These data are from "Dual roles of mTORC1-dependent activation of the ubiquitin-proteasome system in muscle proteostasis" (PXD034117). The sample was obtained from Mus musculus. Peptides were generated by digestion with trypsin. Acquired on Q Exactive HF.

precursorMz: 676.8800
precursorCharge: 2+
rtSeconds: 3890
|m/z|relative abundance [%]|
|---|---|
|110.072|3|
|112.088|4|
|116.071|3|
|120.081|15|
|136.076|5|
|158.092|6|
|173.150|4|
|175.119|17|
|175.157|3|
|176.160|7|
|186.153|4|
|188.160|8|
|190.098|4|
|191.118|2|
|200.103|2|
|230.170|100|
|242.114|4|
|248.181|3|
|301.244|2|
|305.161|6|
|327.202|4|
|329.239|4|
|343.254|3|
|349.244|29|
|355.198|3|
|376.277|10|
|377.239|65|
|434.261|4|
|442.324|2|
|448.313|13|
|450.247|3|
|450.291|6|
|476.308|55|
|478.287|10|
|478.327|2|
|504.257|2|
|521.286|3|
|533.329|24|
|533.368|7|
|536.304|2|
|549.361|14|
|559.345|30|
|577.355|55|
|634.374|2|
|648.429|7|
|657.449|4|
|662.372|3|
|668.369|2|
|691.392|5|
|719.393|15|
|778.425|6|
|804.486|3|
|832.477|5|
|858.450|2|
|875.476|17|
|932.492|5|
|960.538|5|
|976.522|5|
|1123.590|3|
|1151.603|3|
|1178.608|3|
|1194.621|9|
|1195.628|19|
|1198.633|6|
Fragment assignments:
- y1 +R, 175.119
- y4 +GAF, 450.247
- y5 +A, 521.286
- y6 +I, 634.374
- y7 +G, 691.392
- y8 +S, 778.425
- y9 +P, 875.476
- y10 +T, 976.522
- b1 +(+229.16)-F, 377.239
- b2 +T, 478.287
- b4 +PS, 662.372
- b5 +G, 719.393
- b6 +I, 832.477
- b8 +AG, 960.538
- y1-NH3, 158.092
- y2-NH3, 305.161
- y5-NH3, 504.257
- y9-NH3, 858.450
- a1, 349.244
- a2, 450.291
- a6, 804.486
- precursor-NH3(2+), 668.369
- int AGA, 200.103
- int PSG, 242.114
- int PSGI, 355.198
- imm(R-NH3), 112.088
- imm(F), 120.081
- whole tag, 230.170
Possible peptides:
* (+229.16)-FTPSGIAGAFR (high)
Mods: a TMT 6/10/11-plex tag on the N-terminus | Elemental formula: C60[13C]4H98N15[15N]O16 | Precursor mass error: +0.2 ppm | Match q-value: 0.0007 | From protein: ATP synthase F(0) complex subunit f, mitochondrial (Atp5mf, P56135) | Residues: 29-39 | Precursor neutral mass: 1351.745 Da | Peptide ends: one end was not made by the enzyme | Order taken from the database: A9-F10